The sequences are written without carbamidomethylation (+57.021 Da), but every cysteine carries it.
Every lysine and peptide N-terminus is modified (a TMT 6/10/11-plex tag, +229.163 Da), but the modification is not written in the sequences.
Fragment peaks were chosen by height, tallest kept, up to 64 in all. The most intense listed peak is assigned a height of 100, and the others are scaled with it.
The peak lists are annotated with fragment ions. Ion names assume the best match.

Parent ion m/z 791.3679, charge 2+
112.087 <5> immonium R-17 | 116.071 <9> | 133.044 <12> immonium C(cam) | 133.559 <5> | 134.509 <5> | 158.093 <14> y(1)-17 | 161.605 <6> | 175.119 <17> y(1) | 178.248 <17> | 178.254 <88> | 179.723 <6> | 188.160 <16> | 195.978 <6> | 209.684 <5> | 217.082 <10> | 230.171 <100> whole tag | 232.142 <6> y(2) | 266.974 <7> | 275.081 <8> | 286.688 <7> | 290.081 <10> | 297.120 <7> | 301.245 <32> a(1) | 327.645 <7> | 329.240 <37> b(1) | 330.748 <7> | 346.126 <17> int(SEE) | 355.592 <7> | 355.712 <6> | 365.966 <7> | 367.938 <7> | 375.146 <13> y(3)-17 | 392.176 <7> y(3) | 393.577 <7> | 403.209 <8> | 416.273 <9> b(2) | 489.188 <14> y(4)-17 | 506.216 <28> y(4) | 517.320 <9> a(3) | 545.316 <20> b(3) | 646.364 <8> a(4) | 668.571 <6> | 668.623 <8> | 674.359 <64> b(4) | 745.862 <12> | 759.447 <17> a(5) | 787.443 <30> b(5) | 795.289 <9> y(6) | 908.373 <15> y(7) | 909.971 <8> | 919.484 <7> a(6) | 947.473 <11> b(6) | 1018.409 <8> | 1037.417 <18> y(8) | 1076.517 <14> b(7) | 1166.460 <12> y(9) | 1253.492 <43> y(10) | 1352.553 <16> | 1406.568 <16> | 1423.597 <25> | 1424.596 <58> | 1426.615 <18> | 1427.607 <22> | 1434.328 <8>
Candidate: VSEEICENCGR
Match confidence: 0.99
Molecular formula: C59[13C]4H105N18[15N]O24S2; Theoretical neutral mass: 1580.7126 Da; Precursor error: +5.5 ppm; Intensity explained: 55%; Bond coverage: 10 of 10; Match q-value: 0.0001; Protein match: DNA topoisomerase 1 (topA, B8FRH3); Order not fixed by the main ion series: none

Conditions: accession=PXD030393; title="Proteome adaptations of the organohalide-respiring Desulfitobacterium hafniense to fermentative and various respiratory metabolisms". Taxon: Desulfitobacterium hafniense DCB-2. Conditions of this sample: strain: DCB-2; material: cells; extract: OFF-Gel peptide fraction; fraction: 01. Digest: trypsin. Fragmentation by HCD; spectra measured on Orbitrap Fusion Lumos.